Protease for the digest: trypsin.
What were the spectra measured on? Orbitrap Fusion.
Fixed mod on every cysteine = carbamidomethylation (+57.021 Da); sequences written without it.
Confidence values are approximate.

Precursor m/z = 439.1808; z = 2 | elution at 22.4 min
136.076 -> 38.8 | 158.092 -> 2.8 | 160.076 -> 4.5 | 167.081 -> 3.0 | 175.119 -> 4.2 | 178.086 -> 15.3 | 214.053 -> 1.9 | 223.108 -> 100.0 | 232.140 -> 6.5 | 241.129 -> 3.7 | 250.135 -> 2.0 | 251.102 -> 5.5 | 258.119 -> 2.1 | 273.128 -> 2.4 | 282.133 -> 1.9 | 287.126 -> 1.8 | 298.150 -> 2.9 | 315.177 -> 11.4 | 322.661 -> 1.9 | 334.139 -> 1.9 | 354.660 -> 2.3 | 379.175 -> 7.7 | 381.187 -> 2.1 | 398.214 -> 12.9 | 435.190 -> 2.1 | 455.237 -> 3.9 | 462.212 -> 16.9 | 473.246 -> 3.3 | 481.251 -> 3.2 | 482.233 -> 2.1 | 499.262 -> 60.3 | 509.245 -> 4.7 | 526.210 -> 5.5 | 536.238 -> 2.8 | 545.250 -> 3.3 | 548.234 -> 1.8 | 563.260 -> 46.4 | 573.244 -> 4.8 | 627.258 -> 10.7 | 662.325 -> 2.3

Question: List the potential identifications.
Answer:
- SYTM[Oxidation]M[Oxidation]GR: 99%

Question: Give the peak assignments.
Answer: 175.12 = y1; 232.14 = y2; 379.18 = y3; 526.21 = y4; 627.26 = y5; 251.10 = b2; 158.09 = y1-NH3; 315.18 = y3-CH4SO; 462.21 = y4-CH4SO; 563.26 = y5-CH4SO; 334.14 = b3-H2O; 435.19 = b4-CH4SO; 223.11 = a2; 136.08 = imm. Y

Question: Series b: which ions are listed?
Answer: b2.

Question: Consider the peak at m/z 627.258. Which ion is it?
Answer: The identity of the m/z 627.258 peak is y5: the last 5 residues (TMMGR), charge 1+.

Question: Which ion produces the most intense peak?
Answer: What appears at m/z 223.108 is a2, namely the first 2 residues (SY), charge 1+, minus CO.

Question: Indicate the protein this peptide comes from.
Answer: Kinesin-like protein KIF1C (KIF1C, O43896), residues 104 to 110.